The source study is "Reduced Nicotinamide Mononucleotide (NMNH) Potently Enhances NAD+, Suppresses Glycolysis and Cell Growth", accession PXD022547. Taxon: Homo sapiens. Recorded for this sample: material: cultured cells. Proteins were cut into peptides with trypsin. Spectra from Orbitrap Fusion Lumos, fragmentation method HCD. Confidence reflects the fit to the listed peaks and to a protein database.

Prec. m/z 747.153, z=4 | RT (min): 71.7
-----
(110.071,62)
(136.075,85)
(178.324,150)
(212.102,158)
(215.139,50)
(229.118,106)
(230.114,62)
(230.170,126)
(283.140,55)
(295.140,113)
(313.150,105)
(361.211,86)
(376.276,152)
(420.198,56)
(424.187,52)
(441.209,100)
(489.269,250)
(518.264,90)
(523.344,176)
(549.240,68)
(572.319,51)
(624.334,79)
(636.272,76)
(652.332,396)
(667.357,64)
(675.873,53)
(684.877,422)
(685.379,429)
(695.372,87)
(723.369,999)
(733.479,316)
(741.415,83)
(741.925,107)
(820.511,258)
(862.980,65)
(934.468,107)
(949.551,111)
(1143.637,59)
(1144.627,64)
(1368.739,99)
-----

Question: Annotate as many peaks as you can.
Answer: y1 376.276, y2 523.344, y4 733.479, y5 820.511, y6 949.551, y8 1143.637, y8++ 572.319, y10 1368.739, y10++ 684.877, y11++ 741.415, b1 361.211, b2 489.269, b3 652.332, b4 723.369, b6 934.468, y10-H2O++ 675.873, a3 624.334, a4 695.372, internal PN 212.102, internal VE 229.118, internal TQ 230.114, internal APN 283.140, internal PNT-H2O 295.140, internal PNT 313.150, internal PQGH 420.198, internal PNTQ 441.209, internal PQGHE 549.240, internal PQGHES 636.272, imm. H 110.071, imm. Y 136.075, tag ion 230.170, y10++ iso1 685.379

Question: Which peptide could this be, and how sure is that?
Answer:
* (tmt)-MQYAPNTQVEILPQGHESPIFK(tmt) - 99%

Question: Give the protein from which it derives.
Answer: Macrophage-capping protein (CAPG, P40121), residues 320 to 341.

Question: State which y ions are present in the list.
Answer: y1, y2, y4, y5, y6, y8, y10 and y11.

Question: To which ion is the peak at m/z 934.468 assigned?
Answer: Ion: b6. m/z: 934.468. Corresponds to the first 6 residues (MQYAPN), charge 1+.

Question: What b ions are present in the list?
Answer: b1, b2, b3, b4 and b6.